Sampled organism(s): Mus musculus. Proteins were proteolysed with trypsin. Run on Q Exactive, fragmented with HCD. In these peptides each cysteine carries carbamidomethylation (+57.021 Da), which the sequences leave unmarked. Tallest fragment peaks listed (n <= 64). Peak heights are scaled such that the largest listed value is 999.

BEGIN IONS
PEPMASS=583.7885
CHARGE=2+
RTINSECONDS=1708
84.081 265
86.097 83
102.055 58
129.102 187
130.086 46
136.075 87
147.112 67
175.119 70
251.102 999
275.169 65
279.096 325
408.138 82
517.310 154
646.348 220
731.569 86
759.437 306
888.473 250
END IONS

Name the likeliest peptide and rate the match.
#1 DYELEK(gg)QK (confidence 99%)

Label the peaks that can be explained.
imm(K-NH3) 84.081
imm(L/I) 86.097
imm(E) 102.055
y1-H2O 129.102
y1-NH3 130.086
imm(Y) 136.075
y1 147.112
a2 251.102
y2 275.169
b2 279.096
b3 408.138
y3 517.310
y4 646.348
y5 759.437
y6 888.473

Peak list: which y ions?
y1, y2, y3, y4, y5 and y6.